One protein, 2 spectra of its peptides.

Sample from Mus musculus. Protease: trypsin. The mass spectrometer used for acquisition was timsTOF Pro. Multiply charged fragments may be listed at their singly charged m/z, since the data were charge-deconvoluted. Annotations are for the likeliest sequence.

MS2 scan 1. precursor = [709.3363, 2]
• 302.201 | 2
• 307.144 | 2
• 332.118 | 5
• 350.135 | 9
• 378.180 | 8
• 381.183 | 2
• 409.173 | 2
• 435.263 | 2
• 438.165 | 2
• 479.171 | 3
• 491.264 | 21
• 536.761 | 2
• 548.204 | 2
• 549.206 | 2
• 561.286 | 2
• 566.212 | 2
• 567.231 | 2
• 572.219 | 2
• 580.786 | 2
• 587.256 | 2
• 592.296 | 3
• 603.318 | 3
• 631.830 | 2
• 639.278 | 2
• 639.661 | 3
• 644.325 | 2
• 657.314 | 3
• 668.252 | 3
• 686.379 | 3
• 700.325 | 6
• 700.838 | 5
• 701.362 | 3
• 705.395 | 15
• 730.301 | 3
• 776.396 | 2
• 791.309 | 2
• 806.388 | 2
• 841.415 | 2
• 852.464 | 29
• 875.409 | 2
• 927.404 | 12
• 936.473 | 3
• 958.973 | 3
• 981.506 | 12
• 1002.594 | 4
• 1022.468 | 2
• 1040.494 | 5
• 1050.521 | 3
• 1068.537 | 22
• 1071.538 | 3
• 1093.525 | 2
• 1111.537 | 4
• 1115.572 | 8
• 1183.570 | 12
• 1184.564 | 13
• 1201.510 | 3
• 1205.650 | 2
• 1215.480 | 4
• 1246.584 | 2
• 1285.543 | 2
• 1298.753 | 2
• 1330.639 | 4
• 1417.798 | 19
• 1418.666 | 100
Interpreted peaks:
y2 +C[Carbamidomethyl]K 307.144
y3 +A 378.180
y4 +L 491.264
y5 +K[hydroxyisobutyryl] 705.395
y6 +F 852.464
y7 +E 981.506
y8 +S 1068.537
y9 +D 1183.570
y9^2+ 592.296
y10 +F 1330.639
b3 +SFD 350.135
b5 +SE 566.212
b7 +FK[hydroxyisobutyryl] 927.404
b8 +L 1040.494
b9 +A 1111.537
y8-18 1050.521
y10-17^2+ 657.314
b3-18 332.118
b5-18 548.204
b8-18 1022.468
b9-18 1093.525
prec-18^2+ 700.325
y9 13C 1184.564
Suggested sequence: SFDSEFK[hydroxyisobutyryl]LAC[Carbamidomethyl]K
How sure: 90%
Runners-up: n/a

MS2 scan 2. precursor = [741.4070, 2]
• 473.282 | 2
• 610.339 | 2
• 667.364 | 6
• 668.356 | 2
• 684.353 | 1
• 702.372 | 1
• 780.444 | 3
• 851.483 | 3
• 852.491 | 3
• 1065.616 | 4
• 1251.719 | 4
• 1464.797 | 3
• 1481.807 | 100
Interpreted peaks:
y4 473.282
y5 +H 610.339
y6 +G 667.364
y7 +L 780.444
y8 +A 851.483
y9 +K[hydroxyisobutyryl] 1065.616
y11 +SV 1251.719
b6 702.372
b6-18 684.353
prec 1481.807
Suggested sequence: TESVK[hydroxyisobutyryl]ALGHQLGR
How sure: 90%
Runners-up: n/a

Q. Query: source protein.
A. Cytoplasmic dynein 1 heavy chain 1 (Dync1h1, Q9JHU4).